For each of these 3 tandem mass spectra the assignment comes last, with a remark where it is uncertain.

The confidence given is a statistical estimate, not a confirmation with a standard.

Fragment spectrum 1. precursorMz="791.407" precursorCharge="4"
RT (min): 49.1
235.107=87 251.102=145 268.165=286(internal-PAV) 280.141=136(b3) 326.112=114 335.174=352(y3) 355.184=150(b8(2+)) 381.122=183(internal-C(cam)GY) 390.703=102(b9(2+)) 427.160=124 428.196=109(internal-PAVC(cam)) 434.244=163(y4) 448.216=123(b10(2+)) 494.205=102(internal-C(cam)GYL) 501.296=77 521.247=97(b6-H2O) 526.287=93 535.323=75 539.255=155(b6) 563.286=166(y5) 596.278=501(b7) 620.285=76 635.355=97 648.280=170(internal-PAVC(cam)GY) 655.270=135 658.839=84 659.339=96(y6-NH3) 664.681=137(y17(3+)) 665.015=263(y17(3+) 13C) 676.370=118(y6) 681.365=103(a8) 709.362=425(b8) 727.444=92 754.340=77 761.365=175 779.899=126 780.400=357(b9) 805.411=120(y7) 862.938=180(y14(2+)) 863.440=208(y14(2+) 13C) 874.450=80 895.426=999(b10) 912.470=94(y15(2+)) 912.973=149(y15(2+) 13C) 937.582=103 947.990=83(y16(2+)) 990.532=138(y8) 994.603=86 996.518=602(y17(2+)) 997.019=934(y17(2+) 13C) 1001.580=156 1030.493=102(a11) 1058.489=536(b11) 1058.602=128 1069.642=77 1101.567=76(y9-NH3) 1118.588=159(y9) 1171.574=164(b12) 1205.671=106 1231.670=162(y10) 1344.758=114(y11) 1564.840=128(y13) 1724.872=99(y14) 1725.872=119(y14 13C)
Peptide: AHASTAGLADYLPAVC(cam)GYLIQK(cam)EIEVMGK 90%
Share of listed intensity explained: 80%
Observed mass: 3161.599 Da

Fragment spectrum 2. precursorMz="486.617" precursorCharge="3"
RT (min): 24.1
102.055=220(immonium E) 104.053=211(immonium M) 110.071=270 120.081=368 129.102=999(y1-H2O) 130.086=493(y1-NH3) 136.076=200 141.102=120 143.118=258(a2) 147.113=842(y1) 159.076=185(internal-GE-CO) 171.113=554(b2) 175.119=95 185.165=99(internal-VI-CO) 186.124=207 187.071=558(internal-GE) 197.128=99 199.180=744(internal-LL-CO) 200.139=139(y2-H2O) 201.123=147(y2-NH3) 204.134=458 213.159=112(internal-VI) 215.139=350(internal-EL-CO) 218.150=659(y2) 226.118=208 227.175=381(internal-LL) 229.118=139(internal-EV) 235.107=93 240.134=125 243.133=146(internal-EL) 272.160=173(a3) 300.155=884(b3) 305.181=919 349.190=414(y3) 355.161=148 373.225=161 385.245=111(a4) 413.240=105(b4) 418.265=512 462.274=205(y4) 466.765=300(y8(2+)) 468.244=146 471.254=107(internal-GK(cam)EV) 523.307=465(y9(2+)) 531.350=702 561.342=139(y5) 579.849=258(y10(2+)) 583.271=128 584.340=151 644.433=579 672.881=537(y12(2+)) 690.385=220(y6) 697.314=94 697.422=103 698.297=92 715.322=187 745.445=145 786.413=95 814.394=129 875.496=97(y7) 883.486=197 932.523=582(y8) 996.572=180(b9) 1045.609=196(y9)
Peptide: LGELLGK(cam)EVIMAK 90%
Share of listed intensity explained: 64%
Observed mass: 1456.829 Da

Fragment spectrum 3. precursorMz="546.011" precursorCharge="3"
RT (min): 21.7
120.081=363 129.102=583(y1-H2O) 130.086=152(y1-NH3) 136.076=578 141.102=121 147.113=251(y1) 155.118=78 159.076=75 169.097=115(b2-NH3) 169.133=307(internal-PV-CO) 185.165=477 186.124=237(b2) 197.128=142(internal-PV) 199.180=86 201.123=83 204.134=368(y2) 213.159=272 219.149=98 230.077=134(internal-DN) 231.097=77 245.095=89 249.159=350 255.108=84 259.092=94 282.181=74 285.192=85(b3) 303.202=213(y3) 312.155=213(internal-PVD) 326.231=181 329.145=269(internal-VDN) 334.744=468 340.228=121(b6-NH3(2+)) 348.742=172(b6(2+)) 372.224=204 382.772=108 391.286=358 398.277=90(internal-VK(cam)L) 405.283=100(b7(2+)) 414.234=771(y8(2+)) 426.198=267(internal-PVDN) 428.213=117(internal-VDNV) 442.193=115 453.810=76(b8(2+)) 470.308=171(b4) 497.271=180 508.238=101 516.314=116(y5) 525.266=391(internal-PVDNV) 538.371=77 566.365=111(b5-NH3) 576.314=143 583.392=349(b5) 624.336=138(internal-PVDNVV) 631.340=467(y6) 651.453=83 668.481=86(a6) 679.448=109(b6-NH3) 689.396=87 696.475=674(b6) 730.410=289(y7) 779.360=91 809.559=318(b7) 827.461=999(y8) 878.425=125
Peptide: KGVK(cam)LLLPVDNVVGK 55% or K(cam)GVKLLLPVDNVVGK 35%
The fragments leave the site open.
Observed mass: 1635.011 Da

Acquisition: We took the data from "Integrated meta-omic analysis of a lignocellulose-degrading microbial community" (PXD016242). Sample details: organism: SEM1b microbial consortium (Ruminiclostridium thermocellum, Coprothermobacter proteolyticus, Methanothermobacter thermautotrophicus and others); material: cells from culture; medium: spruce cellulose medium; time: 13 h. Peptides were produced with trypsin as the protease. Instrument: Q Exactive, HCD.